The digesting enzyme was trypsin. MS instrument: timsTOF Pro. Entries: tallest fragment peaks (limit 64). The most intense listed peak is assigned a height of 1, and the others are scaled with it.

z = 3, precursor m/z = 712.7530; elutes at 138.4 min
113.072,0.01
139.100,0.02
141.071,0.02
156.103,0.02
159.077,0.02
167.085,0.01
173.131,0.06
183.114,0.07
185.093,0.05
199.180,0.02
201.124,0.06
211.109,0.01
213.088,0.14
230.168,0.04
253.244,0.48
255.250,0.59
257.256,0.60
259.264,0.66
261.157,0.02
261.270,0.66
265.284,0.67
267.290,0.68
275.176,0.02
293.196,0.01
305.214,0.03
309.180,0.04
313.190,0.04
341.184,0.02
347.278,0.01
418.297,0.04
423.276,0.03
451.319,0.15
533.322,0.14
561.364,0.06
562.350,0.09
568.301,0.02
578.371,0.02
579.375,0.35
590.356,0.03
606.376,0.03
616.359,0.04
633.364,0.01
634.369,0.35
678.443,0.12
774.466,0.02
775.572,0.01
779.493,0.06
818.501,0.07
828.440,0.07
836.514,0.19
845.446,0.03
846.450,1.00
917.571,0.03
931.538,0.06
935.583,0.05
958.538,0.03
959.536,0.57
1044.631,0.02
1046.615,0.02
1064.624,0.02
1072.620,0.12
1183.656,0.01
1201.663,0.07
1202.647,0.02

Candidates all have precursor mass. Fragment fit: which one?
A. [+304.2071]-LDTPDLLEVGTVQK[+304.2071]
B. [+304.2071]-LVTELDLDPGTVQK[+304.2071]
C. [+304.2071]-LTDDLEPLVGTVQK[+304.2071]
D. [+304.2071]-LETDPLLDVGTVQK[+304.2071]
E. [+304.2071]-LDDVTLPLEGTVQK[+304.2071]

A fits best.

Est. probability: 0.99
Peak identities: y(1)+ = 451.319 | y(2)+ = 579.375 | y(3)+ = 678.443 | y(4)+ = 779.493 | y(5)+ = 836.514 | y(6)+ = 935.583 | y(7)+ = 1064.624 | b(1)+ = 418.297 | b(2)+ = 533.322 | b(3)+ = 634.369 | b(5)+ = 846.450 | b(6)+ = 959.536 | b(7)+ = 1072.620 | b(8)+ = 1201.663 | y(2)-H2O+ = 561.364 | y(2)-NH3+ = 562.350 | y(5)-H2O+ = 818.501 | y(6)-H2O+ = 917.571 | y(7)-H2O+ = 1046.615 | b(3)-H2O+ = 616.359 | b(5)-H2O+ = 828.440 | b(8)-H2O+ = 1183.656 | a(3)+ = 606.376 | a(6)+ = 931.538 | cleaved tag = 305.214